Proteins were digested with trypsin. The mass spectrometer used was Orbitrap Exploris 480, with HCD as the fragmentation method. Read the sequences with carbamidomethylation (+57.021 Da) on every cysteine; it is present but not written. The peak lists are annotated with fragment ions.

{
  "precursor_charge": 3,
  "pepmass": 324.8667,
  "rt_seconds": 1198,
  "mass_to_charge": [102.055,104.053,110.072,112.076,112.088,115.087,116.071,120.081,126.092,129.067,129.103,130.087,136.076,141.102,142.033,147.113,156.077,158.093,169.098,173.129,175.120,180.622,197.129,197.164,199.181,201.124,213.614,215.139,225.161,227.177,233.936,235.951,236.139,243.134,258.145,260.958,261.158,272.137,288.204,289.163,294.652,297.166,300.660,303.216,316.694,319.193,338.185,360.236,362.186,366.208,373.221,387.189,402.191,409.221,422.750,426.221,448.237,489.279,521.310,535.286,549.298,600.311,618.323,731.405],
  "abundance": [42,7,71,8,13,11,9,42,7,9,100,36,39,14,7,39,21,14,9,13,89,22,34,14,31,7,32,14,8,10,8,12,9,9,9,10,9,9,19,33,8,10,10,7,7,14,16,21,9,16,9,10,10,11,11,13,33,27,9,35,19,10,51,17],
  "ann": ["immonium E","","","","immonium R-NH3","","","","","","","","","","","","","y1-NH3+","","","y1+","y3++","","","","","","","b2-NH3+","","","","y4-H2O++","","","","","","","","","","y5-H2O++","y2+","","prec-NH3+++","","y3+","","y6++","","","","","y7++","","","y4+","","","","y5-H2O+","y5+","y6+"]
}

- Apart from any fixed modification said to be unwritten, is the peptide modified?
  None to report.

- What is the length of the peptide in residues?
  The peptide has 8 residues.

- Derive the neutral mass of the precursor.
  Subtract 1.00728 from the m/z and multiply the result by 3: 971.578 Da.

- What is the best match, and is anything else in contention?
  KLLEEGKR (confidence 99%)

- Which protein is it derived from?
  Charged multivesicular body protein 6 (101744531, A0A8R1WRC5), residues 52 to 59.

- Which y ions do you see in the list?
  y1, y2, y3, y4, y5, y6 and y7.

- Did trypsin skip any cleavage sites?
  Missed sites: 2, after K1 and K7.

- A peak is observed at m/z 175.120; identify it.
  Ion: y1+. m/z: 175.120. Corresponds to the last residue (R), charge 1+.